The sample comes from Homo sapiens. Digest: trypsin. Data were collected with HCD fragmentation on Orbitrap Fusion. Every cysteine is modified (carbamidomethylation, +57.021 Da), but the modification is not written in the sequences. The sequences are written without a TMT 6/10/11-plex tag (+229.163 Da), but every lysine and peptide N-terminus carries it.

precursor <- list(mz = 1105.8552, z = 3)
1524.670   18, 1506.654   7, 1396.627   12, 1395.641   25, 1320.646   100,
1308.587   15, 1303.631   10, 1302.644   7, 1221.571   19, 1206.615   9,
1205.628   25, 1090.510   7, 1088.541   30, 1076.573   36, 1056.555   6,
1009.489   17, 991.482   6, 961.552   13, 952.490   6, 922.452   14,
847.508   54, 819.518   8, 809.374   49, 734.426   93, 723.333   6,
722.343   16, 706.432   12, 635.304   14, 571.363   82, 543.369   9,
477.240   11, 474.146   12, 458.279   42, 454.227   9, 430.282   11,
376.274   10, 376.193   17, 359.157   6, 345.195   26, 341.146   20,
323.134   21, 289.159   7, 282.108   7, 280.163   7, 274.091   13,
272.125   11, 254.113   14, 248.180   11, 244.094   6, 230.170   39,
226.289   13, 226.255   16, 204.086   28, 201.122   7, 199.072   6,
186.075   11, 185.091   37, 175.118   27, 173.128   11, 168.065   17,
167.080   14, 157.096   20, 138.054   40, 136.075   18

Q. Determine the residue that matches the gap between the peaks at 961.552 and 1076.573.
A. Subtraction gives 115.021, which matches the residue mass of aspartate (D) (115.027).

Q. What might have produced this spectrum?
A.
#1 DLIYINDEDPSSSIESSDPSLSSSATSNR (confidence 0.99)

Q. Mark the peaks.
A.
1320.65,b9
734.43,b4
571.36,b3
847.51,b5
809.37,y8
458.28,b2
230.17,cleaved tag
185.09,internal PS
1076.57,b7
1088.54,y11-H2O
175.12,y1
345.20,b1
1205.63,b8
1395.64,y14
157.10,internal PS-CO
1221.57,y12
136.08,immonium Y
1524.67,y15
1009.49,y10
376.19,y3
722.34,y7
1308.59,y13
922.45,y9
635.30,y6
254.11,internal PSS-H2O
167.08,internal PS-H2O
961.55,b6
474.15,internal NDED
706.43,a4
272.13,internal PSS
173.13,internal SI-CO
430.28,a2
477.24,y4
1303.63,b9-NH3
543.37,a3
819.52,a5
1506.65,y15-H2O
201.12,internal SI
1302.64,b9-H2O
289.16,y2
359.16,internal PSSS
991.48,y10-H2O